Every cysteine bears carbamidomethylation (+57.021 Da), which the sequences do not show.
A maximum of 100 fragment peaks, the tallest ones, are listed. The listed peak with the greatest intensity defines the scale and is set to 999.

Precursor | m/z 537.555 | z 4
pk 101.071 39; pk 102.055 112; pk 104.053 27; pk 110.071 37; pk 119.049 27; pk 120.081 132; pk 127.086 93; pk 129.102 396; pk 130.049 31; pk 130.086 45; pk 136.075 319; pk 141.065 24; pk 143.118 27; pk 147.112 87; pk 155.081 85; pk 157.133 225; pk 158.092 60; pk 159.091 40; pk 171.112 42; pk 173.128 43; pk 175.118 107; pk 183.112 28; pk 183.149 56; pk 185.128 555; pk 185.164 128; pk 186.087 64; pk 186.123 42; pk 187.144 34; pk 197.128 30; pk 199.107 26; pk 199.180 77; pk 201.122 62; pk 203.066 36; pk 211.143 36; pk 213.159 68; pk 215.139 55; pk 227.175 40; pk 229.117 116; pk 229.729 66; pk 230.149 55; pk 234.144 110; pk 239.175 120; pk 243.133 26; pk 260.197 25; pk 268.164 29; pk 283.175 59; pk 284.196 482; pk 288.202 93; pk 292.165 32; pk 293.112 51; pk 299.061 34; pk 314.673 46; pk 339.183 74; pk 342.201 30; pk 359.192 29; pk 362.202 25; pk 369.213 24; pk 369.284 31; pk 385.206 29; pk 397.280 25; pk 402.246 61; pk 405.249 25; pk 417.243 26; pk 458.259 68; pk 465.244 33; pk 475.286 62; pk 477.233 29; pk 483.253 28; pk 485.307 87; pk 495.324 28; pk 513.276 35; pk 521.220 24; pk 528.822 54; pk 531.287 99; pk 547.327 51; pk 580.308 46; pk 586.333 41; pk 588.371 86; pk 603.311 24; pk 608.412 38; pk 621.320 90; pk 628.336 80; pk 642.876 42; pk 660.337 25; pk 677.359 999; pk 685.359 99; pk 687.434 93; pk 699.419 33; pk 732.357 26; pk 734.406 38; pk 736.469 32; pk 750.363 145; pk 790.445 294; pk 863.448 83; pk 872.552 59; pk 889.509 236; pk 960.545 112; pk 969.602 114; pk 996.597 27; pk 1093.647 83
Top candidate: TKEVYELLDSPGKVLLQSK
Assignment confidence: very strong, 99%
Chemical formula: C97H163N23O31
Explained intensity: 29%
Bond coverage: 16 of 18
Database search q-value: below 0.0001
Protein match: Bifunctional phosphoribosylaminoimidazole carboxylase/phosphoribosylaminoimidazole succinocarboxamide synthetase (PAICS, P22234)
Protein positions: 18-36
Taxon: Homo sapiens
Measured neutral mass: 2146.191 Da
Residues the ladder does not order: T1-K2, G12-K13
Explained peaks: 147.112 [y1]; 234.144 [y2]; 362.202 [y3]; 475.286 [y4]; 588.371 [y5]; 687.434 [y6]; 872.552 [y8]; 969.602 [y9]; 485.307 [y9(2+)]; 528.822 [y10(2+)]; 586.333 [y11(2+)]; 642.876 [y12(2+)]; 699.419 [y13(2+)]; 230.149 [b2]; 359.192 [b3]; 458.259 [b4]; 621.320 [b5]; 750.363 [b6]; 863.448 [b7]; 129.102 [y1-H2O]; 130.086 [y1-NH3]; 603.311 [b5-H2O]; 732.357 [b6-H2O]; 283.175 [internal-PGK]; 342.201 [internal-LLD]; 495.324 [internal-PGKVL]; 521.220 [internal-EVYE]; 608.412 [internal-PGKVLL]; 101.071 [imm. Q]; 102.055 [imm. E]; 136.075 [imm. Y]
Likely also present: LAVLPYELR, 2+, precursor 537.32. Ions: 175.118 [y1]; 185.128 [b2]; 284.196 [b3]; 288.202 [y2]; 397.280 [b4]; 417.243 [y3]; 580.308 [y4]; 677.359 [y5]; 790.445 [y6]; 889.509 [y7]; 960.545 [y8]

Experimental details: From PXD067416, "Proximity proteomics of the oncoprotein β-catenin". In terms of species, the sample is from Homo sapiens. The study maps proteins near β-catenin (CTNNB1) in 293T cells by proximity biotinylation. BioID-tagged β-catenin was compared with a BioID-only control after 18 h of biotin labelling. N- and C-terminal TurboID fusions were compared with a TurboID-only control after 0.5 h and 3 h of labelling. Experimental condition: strain: HEK293T; material: cells, streptavidin pull-down of biotinylated proteins; treatment: biotin; dose: 500 µM biotin; time: 3 h biotin labelling; medium: DMEM with 10% fetal bovine serum. Proteins were proteolysed with trypsin. Data were collected with HCD fragmentation on LTQ Orbitrap Velos.